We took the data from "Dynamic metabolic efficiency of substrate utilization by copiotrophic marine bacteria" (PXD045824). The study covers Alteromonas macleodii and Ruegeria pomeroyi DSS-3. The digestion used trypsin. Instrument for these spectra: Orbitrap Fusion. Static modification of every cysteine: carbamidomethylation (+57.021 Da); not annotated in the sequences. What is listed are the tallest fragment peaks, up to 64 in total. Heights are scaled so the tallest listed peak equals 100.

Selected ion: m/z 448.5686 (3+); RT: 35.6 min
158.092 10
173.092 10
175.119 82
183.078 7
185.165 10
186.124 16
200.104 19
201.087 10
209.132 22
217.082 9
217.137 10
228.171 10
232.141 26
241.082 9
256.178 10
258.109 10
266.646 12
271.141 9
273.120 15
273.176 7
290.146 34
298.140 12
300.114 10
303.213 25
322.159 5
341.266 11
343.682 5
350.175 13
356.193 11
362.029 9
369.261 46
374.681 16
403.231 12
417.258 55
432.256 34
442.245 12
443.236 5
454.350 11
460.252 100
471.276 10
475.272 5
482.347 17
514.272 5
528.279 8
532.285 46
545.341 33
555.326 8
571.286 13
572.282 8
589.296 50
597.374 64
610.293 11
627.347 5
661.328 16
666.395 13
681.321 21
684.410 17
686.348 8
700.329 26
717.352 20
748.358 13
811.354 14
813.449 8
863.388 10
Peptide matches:
1) VKAQAEQEGLDR	almost certain, 99%
Mods: none
Elemental formula: C55H94N18O21
Calculated mass: 1342.6841 Da
Error: -0.1 ppm
Cleavages seen: 7 of 11
Protein's organism: Ruegeria pomeroyi
Residues whose order the peaks leave open: V1-K2, A3-E6
Assignments: 175.119 -> y1, 290.146 -> y2, 403.231 -> y3, 460.252 -> y4, 589.296 -> y5, 717.352 -> y6, 228.171 -> b2, 627.347 -> b6, 158.092 -> y1-NH3, 273.120 -> y2-NH3, 442.245 -> y4-H2O, 571.286 -> y5-H2O, 700.329 -> y6-NH3, 350.175 -> y6-H2O²⁺, 271.141 -> internal AQA